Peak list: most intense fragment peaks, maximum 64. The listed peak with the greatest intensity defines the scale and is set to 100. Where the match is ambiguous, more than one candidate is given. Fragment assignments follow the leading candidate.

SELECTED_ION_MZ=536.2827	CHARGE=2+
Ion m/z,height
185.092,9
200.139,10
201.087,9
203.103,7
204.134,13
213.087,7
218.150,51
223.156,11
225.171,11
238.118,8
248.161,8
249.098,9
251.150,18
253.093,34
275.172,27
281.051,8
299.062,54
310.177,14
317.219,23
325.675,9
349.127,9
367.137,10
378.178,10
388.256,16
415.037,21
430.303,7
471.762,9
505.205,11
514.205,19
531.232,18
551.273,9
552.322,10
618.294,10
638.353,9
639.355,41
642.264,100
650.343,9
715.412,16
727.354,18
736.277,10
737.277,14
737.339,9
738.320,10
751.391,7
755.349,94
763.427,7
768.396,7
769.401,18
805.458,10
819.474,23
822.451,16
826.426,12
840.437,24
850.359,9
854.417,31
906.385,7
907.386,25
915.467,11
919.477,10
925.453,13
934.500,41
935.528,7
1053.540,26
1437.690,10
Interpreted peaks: 218.150 [y2+ +AK] | 317.219 [y3+ +V] | 430.303 [y4+ +I] | 819.474 [y7+ +NFQ] | 934.500 [y8+ +D] | 253.093 [b2+ +HD] | 367.137 [b3+ +N] | 514.205 [b4+ +F] | 642.264 [b5+ +Q] | 755.349 [b6+ +I] | 378.178 [b6++] | 854.417 [b7+ +V] | 925.453 [b8+ +A] | 200.139 [y2-H2O+] | 349.127 [b3-H2O+] | 737.339 [b6-H2O+] | 738.320 [b6-NH3+] | 727.354 [a6+] | 826.426 [a7+] | 505.205 [internal DNFQ]
Hits: {"HDNFQIVAK": 0.99}
Formula: C48H74N14O14
Calculated monoisotopic mass: 1070.5509 Da
Mass error: -0.0 ppm
Bond coverage: 8 of 8
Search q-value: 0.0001

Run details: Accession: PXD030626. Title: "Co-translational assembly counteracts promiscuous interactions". Sample origin: Saccharomyces cerevisiae. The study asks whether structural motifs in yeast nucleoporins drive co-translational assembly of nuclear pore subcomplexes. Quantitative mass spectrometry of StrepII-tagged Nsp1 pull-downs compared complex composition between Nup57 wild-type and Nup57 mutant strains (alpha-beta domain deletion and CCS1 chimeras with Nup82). Recorded for this sample: material: affinity pull-down eluate. Proteolysis: trypsin. Spectra were acquired on Orbitrap Fusion Lumos. Peaks come from MaxQuant's processed lists, in which most multiply charged fragments are given as 1+.